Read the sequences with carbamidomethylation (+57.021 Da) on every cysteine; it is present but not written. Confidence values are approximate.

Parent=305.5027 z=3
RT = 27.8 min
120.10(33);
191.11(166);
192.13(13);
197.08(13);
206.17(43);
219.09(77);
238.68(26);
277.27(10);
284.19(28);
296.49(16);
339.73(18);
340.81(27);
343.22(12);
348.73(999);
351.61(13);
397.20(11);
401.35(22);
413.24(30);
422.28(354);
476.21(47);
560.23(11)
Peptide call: AFFK(+8)EEK(+8)
Confidence: 95%
PTMs: a heavy SILAC label on K4 and a heavy SILAC label on K7
Molecular formula: C31[13C]12H63N5[15N]4O12
Mass error: -1.9 ppm
Explained intensity: 86%
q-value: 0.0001
Protein: Uncharacterized protein (NWMN_1645, A0A0H3K8U0)
Explained peaks: 284.19 (y2); 413.24 (y3); 348.73 (y5^2); 422.28 (y6^2); 219.09 (b2); 191.11 (a2); 120.10 (imm F)

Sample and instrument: Organism: Staphylococcus aureus subsp. aureus str. Newman. Proteins were cut into peptides with trypsin. Which fragmentation method? CID. Fragments were measured at unit resolution, so match them within 0.5 m/z.